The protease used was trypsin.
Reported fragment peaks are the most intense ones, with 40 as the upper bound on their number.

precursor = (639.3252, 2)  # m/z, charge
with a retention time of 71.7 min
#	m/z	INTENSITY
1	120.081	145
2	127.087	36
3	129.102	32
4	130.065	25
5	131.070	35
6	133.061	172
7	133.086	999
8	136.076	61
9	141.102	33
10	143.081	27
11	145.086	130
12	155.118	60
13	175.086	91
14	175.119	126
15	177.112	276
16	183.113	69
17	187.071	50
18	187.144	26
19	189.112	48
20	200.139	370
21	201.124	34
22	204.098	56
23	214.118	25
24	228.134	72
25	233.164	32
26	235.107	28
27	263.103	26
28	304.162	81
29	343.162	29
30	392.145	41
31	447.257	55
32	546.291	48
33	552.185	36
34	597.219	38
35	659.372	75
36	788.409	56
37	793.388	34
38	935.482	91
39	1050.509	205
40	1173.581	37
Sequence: NIDFELLEER (very strong, 99%)
Modifications: none | Mass error: +4.6 ppm | Backbone bonds with an ion: 7 of 9 | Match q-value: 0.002 | Species: Salpingoeca rosetta | Measured neutral mass: 1276.636 Da | Order taken from the database: N1-I2, L7-E8
Explained peaks: 200.139 -> a2; 1050.509 -> y8; 120.081 -> imm. F; 175.119 -> y1; 935.482 -> y7; 304.162 -> y2; 659.372 -> y5; 228.134 -> b2; 788.409 -> y6; 546.291 -> y4; 392.145 -> internal DFE; 343.162 -> b3